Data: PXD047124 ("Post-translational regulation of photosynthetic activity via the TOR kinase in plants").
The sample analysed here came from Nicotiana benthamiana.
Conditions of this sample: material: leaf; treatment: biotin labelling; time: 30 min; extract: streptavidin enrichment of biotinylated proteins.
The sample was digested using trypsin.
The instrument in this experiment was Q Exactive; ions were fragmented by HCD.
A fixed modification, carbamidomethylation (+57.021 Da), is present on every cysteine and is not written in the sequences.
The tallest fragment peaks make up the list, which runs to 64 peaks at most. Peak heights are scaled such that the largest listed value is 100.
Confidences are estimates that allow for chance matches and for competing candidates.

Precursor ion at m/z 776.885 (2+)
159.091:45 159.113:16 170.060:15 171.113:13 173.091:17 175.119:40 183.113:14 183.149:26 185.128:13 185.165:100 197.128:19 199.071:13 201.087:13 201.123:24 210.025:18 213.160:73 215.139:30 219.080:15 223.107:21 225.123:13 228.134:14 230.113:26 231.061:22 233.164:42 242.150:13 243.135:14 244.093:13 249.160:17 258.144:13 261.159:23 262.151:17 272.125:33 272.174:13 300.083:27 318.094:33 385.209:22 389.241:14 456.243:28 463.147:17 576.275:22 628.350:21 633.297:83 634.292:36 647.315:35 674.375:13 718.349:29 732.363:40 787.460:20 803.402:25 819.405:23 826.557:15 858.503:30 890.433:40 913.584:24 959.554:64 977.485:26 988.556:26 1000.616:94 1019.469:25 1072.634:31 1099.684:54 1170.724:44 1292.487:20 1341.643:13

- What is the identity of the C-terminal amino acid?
  K, lysine.

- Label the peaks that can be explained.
  b2 = 231.061 | y2-H2O = 258.144 | b3-H2O = 300.083 | b3 = 318.094 | y3 = 389.241 | b4-H2O = 463.147 | y6 = 674.375 | y7 = 787.460 | y8 = 858.503 | y9 = 959.554 | y10 = 1072.634

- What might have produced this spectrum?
  DDSYLTALDAVLEK, probability 0.90

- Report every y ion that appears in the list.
  y3, y6, y7, y8, y9 and y10.